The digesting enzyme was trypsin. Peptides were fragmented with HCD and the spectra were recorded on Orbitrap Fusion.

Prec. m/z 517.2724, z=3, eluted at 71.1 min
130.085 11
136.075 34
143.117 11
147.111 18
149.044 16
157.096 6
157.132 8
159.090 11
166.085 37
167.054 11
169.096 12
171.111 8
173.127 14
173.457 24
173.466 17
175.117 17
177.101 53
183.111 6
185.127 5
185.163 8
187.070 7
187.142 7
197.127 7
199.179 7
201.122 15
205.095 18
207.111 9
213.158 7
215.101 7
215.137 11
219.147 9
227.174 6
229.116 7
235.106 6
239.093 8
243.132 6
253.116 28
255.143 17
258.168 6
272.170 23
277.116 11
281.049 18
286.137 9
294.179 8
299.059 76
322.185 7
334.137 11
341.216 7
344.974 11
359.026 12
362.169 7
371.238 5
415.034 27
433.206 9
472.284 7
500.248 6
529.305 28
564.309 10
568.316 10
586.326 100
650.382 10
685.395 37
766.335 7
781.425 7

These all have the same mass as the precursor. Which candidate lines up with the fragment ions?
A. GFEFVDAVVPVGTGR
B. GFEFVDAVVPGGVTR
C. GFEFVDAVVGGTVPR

Option C, GFEFVDAVVGGTVPR. Counting the matched b and y ions gives 6 for A, 6 for B and 10 for C.

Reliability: confident
Ions assigned:
y1 175.12
y2 272.17
y3 371.24
y4 472.28
y5 529.31
y6 586.33
y7 685.40
b2 205.10
b3 334.14
b7 766.34
y2-NH3 255.14
y6-H2O 568.32
a2 177.10
int. VDA 286.14
int. FVD 362.17
int. FVDA 433.21